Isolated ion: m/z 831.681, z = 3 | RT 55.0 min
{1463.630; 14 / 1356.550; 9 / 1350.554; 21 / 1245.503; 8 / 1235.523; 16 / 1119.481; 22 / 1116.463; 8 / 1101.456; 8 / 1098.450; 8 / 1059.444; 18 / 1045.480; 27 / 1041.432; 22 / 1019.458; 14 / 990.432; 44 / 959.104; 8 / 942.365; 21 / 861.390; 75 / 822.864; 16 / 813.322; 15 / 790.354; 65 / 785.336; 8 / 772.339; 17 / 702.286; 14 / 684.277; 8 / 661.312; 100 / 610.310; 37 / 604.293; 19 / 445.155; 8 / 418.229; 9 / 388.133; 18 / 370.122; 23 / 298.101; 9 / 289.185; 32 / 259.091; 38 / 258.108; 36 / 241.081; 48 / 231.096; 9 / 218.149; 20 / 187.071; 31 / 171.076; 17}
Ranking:
1. EEEGKEEEVGEEEEAEGGEEAAK	confident, 99%
Modified residues: none; Molecular formula: C99H153N25O50; Theoretical neutral mass: 2492.0198 Da; Cleavages seen: 16 of 22; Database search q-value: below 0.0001; Taxon: Macaca mulatta; Residues whose order the peaks leave open: K5-E6, E7-V9, G18-E19, A22-K23
Fragment annotation:
661.31: y7
861.39: y9
790.35: y8
241.08: b2-H2O
990.43: y10
259.09: b2
258.11: int AEG
289.19: y3
187.07: int EG
370.12: b3-H2O
1119.48: y11
1041.43: b9-H2O
942.37: b8-H2O
218.15: y2
604.29: y6
1059.44: b9
388.13: b3
772.34: y8-H2O
813.32: b7-H2O
702.29: b6
418.23: y4
231.10: a2
1245.50: b11
1098.45: b10-H2O
1101.46: y11-H2O
445.16: b4
684.28: b6-H2O
1116.46: b10

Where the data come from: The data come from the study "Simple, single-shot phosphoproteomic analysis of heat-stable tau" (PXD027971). The study covers Macaca mulatta and Rattus norvegicus. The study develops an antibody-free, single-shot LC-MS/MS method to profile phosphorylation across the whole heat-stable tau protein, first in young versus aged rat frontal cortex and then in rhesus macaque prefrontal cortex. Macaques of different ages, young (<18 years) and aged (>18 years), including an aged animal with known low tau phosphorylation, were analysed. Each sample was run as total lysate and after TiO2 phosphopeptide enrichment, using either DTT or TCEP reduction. Experimental condition: material: dorsolateral prefrontal cortex; time: 15.5 years of age; age group: young; extract: heat-stable fraction, total lysate (unenriched). Digestion of the proteins employed trypsin. Which instrument? Q Exactive.